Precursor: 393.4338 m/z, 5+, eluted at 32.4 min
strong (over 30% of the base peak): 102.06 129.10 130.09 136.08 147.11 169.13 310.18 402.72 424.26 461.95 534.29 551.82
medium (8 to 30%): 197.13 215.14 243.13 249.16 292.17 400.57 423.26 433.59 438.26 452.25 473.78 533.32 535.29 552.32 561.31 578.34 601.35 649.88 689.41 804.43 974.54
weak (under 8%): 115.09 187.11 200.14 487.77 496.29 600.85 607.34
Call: LRQYKDVAKPVIELYK
Est. probability: 0.99
Formula: C92H151N23O24 | Mass error: +1.2 ppm | Backbone bonds with an ion: 11 of 15 | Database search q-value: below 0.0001 | Organism: Homo sapiens | Order not shown by the fragments: L1-Y4, I12-E13
Fragment annotation: y(1)-H2O at 129.10; y(2) at 310.18; y(1) at 147.11; Y immonium at 136.08; b(9)^2+ at 551.82; y(4)-H2O at 534.29; E immonium at 102.06; y(1)-NH3 at 130.09; PV-CO internal at 169.13; b(6)^2+ at 402.72; y(3) at 423.26; b(11)^3+ at 433.59; b(4) at 561.31; b(11)^2+ at 649.88; PV internal at 197.13; b(8) at 974.54; b(7)^2+ at 452.25; b(10)^3+ at 400.57; b(6) at 804.43; b(5) at 689.41; y(2)-H2O at 292.17; IE-CO internal at 215.14; a(4) at 533.32; IE internal at 243.13; AK internal at 200.14; b(8)^2+ at 487.77

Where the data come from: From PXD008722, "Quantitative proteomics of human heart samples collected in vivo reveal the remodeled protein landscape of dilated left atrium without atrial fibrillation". Origin (species): Homo sapiens. Conditions of this sample: material: right atrium biopsy; clinical group: mitral valve regurgitation; fraction: 5. The proteins underwent trypsin digestion. The instrument was Q Exactive, and the fragmentation method was HCD.